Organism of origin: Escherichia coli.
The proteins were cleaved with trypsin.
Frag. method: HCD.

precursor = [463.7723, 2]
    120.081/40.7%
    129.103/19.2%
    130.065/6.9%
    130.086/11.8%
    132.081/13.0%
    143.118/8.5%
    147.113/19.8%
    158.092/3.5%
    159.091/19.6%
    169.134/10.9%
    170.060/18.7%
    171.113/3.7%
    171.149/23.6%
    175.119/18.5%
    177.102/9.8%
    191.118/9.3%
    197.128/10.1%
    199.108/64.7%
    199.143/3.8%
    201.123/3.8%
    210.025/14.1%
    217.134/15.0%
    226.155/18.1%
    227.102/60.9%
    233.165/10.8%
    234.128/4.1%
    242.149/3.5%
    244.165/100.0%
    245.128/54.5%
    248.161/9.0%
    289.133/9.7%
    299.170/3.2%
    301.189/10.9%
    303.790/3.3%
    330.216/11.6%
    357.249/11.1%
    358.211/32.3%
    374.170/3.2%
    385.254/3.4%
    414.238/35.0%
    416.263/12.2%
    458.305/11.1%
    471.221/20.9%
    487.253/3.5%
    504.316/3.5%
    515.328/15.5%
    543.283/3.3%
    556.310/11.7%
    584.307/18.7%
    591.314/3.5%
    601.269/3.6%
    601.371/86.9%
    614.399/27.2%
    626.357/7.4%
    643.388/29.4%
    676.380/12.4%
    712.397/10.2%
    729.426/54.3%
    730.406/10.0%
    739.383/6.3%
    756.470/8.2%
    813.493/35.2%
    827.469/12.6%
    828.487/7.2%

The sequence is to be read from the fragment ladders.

In neutral form, the 2+ precursor at m/z 463.7723 has a mass of 925.530 Da.

y ladder from the C-terminus, baseline water + proton = 19.018:
y1 147.113: +128.095 = K
y2 244.165: +97.052 = P
y3 357.249: +113.084 = L/I
y4 504.316: +147.067 = F
y5 601.371: +97.055 = P
y6 730.406: +129.035 = E
y7 827.469: +97.063 = P
What is left from the last y ion to MH+: 99.07 = V

Assigned peptide VPEPFIPK, theoretical mass 925.527 Da. The mass differences alone cannot distinguish L from I.

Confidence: 99%
Peaks accounted for: 120.081 -> imm. F; 129.103 -> y1-H2O; 130.086 -> y1-NH3; 147.113 -> y1; 169.134 -> a2; 197.128 -> b2; 226.155 -> y2-H2O; 244.165 -> y2; 301.189 -> y5(2+); 357.249 -> y3; 358.211 -> PFI internal; 374.170 -> EPF internal; 414.238 -> y7(2+); 471.221 -> PEPF internal; 487.253 -> EPFI internal; 504.316 -> y4; 584.307 -> PEPFI internal; 601.371 -> y5; 712.397 -> y6-H2O; 730.406 -> y6; 827.469 -> y7
Apparently also in the isolation window: VVDGVGILR (2+, m/z 464.29): 175.119 -> y1; 199.143 -> b2; 458.305 -> y4; 614.399 -> y6; 729.426 -> y7; 828.487 -> y8